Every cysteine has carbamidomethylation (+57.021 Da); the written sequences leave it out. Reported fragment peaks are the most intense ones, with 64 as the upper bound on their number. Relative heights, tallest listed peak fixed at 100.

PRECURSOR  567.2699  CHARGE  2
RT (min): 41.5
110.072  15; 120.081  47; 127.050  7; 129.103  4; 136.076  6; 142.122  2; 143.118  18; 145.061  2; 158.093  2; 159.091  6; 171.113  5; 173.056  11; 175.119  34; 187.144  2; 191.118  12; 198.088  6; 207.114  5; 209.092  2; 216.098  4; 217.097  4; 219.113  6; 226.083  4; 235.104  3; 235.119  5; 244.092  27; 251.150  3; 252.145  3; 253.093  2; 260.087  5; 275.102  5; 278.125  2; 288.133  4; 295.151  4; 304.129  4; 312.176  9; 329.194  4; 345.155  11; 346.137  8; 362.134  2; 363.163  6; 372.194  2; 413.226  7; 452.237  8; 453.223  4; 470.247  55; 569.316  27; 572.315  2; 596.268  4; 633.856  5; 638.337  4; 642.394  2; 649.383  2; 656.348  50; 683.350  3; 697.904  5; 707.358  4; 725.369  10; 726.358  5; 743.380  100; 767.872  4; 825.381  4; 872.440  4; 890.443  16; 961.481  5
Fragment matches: y(1) (175.119); y(2) (312.176); y(3) (413.226); y(4) (470.247); y(5) (569.316); y(6) (656.348); y(7) (743.380); y(7)++ (372.194); y(8) (890.443); y(9) (961.481); b(2) (173.056); b(3) (244.092); y(1)-NH3 (158.093); y(2)-NH3 (295.151); y(4)-H2O (452.237); y(4)-NH3 (453.223); y(6)-H2O (638.337); y(7)-H2O (725.369); y(7)-NH3 (726.358); y(8)-H2O (872.440); b(3)-H2O (226.083); a(2) (145.061); a(3) (216.098); int AF-CO (191.118); int AF (219.113); Imm-H (110.072); Imm-F (120.081)
Putative peptide: GDAFSSVGTHR
Posterior probability: 0.99
Chemical formula: C47H72N16O17
Monoisotopic mass: 1132.5261 Da
Precursor mass error: -0.8 ppm
Explained intensity: 74%
Backbone bonds with an ion: 9 of 10
Species: Homo sapiens
Observed mass: 1132.525 Da
Residues whose order the peaks leave open: G1-D2

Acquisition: The sample originates from Homo sapiens. How were the ions fragmented? By HCD.